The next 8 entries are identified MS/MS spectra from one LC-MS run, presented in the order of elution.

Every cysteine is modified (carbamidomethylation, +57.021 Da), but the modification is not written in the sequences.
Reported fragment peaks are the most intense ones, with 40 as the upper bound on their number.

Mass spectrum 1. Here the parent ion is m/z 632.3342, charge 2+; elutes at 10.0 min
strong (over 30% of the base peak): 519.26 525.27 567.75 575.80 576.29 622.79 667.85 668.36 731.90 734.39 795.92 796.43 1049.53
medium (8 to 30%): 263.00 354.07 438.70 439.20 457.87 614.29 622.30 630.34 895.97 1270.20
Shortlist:
  ITTDVSKPM[Oxidation]AGK [probable, 90%]
Peak assignments: 519.26 -> y5, 734.39 -> y7, 1049.53 -> y10, 525.27 -> y10++, 575.80 -> y11++

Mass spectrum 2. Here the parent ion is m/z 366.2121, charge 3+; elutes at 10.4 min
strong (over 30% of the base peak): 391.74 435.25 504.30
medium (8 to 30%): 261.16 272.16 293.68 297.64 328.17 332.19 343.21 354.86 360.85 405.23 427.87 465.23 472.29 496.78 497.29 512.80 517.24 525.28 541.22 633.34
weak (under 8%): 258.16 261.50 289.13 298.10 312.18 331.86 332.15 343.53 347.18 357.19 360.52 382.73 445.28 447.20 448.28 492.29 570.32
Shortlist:
  NISPVSRPAR [probable, 90%]
Peak assignments: 343.21 -> y3, 293.68 -> y5++, 391.74 -> y7++, 435.25 -> y8++, 382.73 -> y7-H2O++
Likely also present: RGNHEVMVR, 3+, precursor 366.53. Ions: 328.17 -> b3, 405.23 -> y3, 465.23 -> b4, 504.30 -> y4, 633.34 -> y5

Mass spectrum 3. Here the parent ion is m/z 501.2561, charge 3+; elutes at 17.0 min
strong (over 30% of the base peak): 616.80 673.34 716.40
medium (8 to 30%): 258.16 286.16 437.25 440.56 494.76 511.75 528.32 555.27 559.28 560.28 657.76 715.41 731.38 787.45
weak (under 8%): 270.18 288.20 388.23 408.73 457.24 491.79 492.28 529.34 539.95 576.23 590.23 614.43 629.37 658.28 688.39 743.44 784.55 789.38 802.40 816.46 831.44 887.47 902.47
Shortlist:
  GVLDEDRVTEAAAR [probable, 90%]
Peak assignments: 388.23 -> y4, 437.25 -> y8++, 494.76 -> y9++, 559.28 -> y10++, 616.80 -> y11++, 673.34 -> y12++, 270.18 -> b3

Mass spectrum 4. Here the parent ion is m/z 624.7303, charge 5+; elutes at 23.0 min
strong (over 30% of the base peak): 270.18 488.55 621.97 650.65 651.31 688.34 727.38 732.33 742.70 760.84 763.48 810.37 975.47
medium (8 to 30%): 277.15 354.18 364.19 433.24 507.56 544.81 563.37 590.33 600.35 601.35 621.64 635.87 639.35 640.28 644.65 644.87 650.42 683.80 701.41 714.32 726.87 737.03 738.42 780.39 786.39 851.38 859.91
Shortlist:
  VTPRPVIPGAQTAIVVGPSGEEIHTDEHGR [probable, 90%]
Peak assignments: 714.32 -> y6, 851.38 -> y7, 683.80 -> y12++, 732.33 -> y13++, 488.55 -> y13+++, 760.84 -> y14++, 507.56 -> y14+++, 810.37 -> y15++, 859.91 -> y16++, 786.39 -> y23+++, 763.48 -> b7, 644.87 -> b13++, 701.41 -> b14++, 600.35 -> b12-H2O++, 635.87 -> b13-H2O++, 270.18 -> a3, 354.18 -> internal PGAQ, 563.37 -> internal PRPVI

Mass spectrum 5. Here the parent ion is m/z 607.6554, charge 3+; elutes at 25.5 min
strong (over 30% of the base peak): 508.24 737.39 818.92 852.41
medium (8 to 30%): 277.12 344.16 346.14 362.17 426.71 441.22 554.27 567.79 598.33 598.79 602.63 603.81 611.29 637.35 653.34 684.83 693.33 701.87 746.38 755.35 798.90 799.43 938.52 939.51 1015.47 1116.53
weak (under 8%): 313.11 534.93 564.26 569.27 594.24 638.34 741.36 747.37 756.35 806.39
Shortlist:
  ALYAEGQLISDVETRR [probable, 90%]
Peak assignments: 637.35 -> y11++, 701.87 -> y12++, 737.39 -> y13++, 818.92 -> y14++

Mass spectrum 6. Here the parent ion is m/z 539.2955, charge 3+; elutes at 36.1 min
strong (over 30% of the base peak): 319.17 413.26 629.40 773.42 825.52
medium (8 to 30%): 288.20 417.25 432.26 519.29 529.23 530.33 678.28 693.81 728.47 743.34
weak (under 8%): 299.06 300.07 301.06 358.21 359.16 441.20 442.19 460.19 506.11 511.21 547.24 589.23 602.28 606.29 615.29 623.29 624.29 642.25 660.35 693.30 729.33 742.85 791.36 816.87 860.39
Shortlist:
  TSAEASMIPVVLEIR [secure, 99%]
Peak assignments: 288.20 -> y2, 417.25 -> y3, 530.33 -> y4, 629.40 -> y5, 728.47 -> y6, 825.52 -> y7, 413.26 -> y7++, 547.24 -> b6, 678.28 -> b7, 791.36 -> b8, 442.19 -> b5-H2O, 529.23 -> b6-H2O, 359.16 -> internal SAEA

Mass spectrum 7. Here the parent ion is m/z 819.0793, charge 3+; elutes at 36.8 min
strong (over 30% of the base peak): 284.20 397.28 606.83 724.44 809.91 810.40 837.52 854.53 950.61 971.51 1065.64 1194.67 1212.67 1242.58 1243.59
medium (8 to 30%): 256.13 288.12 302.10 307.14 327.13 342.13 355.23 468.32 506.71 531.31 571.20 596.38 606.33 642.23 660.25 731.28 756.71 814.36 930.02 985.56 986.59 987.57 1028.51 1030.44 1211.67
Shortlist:
  ALVIAQQLLDEPASSVADDASEAAA [probable, 90%]
Peak assignments: 284.20 -> b3, 397.28 -> b4, 468.32 -> b5, 596.38 -> b6, 724.44 -> b7, 837.52 -> b8, 950.61 -> b9, 1065.64 -> b10, 1194.67 -> b11, 731.28 -> y8-H2O, 256.13 -> internal PAS, 288.12 -> internal ASE, 302.10 -> internal ADD, 342.13 -> internal DEP, 355.23 -> internal QLL
Likely also present: INGEEKELDVDPEMPLLWAVR, 3+, precursor 818.41. Ions: 531.31 -> y4, 854.53 -> y7, 1211.67 -> y10, 1242.58 -> b11

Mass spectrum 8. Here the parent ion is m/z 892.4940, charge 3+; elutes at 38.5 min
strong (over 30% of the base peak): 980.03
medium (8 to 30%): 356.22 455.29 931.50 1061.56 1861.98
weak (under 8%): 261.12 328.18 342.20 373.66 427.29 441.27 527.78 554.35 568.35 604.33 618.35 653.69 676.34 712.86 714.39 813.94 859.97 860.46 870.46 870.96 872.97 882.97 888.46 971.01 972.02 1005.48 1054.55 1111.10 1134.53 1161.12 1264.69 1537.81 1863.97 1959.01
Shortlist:
  ILEVVYPPQVTTADLAEYLADVKK [probable, 90%]
Peak assignments: 1264.69 -> y11, 1537.81 -> y14, 882.97 -> y16++, 1861.98 -> y17, 931.50 -> y17++, 1959.01 -> y18, 980.03 -> y18++, 1061.56 -> y19++, 1111.10 -> y20++, 356.22 -> b3, 455.29 -> b4, 554.35 -> b5, 971.01 -> y18-H2O++, 427.29 -> a4, 261.12 -> internal YP, 328.18 -> internal EVV, 342.20 -> internal LEV, 441.27 -> internal LEVV

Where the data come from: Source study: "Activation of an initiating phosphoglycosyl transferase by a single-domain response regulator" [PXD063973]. The biological source of the sample is Myxococcus xanthus DK 1622. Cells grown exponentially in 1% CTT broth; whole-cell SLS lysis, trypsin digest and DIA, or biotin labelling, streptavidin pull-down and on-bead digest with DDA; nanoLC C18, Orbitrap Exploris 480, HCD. The sample: strain: DK1622 background; material: cells. Peptides were produced with trypsin as the protease. Fragmentation by HCD; spectra measured on Orbitrap Exploris 480.